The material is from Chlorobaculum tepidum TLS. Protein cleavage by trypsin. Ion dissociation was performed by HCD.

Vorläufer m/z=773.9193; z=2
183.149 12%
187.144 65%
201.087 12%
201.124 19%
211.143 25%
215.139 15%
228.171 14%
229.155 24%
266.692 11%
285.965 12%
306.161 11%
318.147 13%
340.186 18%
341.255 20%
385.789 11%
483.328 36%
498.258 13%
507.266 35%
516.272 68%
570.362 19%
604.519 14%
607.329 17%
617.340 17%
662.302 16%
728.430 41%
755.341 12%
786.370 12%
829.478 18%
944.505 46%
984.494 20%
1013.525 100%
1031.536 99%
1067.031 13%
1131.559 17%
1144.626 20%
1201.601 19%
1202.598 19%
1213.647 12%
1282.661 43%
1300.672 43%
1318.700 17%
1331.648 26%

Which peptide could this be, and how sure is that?
KVIAASSATDSLSSLP [firm]

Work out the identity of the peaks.
y2 = 229.155; b2 = 228.171; b3 = 341.255; b5 = 483.328; b6 = 570.362; b8 = 728.430; b9 = 829.478; b10 = 944.505; b11 = 1031.536; b11^2 = 516.272; b12 = 1144.626; b2-NH3 = 211.143; b11-H2O = 1013.525; b11-H2O^2 = 507.266; b13-H2O = 1213.647; b13-H2O^2 = 607.329; b14-H2O = 1300.672; int SL = 201.124

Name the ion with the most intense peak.
The ion observed at m/z 1013.525 is b11-H2O. It represents the first 11 residues (KVIAASSATDS), charge 1+ after loss of water.